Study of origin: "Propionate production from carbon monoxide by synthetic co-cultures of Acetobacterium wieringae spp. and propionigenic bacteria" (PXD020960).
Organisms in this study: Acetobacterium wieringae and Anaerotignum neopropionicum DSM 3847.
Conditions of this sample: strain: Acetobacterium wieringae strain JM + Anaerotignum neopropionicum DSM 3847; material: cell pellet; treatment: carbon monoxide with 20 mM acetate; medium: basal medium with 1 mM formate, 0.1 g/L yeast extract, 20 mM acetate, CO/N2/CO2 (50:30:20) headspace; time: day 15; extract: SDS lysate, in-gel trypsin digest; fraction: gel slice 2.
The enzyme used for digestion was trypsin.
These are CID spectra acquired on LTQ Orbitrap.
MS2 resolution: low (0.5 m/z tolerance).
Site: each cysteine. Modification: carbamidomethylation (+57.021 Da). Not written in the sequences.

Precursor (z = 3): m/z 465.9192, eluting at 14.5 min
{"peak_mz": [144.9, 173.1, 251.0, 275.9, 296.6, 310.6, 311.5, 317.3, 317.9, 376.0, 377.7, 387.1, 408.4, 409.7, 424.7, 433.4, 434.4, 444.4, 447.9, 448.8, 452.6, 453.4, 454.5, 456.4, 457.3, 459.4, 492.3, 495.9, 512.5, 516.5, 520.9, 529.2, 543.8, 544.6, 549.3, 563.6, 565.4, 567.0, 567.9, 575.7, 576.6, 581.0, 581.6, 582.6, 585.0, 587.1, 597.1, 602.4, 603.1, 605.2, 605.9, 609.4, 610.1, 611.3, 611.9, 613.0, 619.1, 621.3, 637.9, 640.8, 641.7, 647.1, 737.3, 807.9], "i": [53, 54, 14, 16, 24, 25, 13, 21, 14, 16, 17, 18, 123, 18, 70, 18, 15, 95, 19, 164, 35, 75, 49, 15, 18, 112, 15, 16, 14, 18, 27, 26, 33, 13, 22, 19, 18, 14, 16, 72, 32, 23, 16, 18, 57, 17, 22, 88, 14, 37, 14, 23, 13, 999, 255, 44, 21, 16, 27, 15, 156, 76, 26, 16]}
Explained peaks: y7²⁺ at 408.4, y9²⁺ +PQ at 520.9, y10²⁺ +K at 585.0, y11²⁺ +N at 641.7, b4 at 453.4, b11²⁺ at 611.3, b11-H2O²⁺ at 602.4
Candidate: INKPQPPEM(+15.99)VAR
Posterior probability: 0.99
Formula: C60H102N18O18S | Calculated monoisotopic mass: 1394.7340 Da | Error: +1.3 ppm | Share of listed intensity explained: 44% | Measured neutral mass: 1394.736 Da | Residues the ladder does not order: P6-A11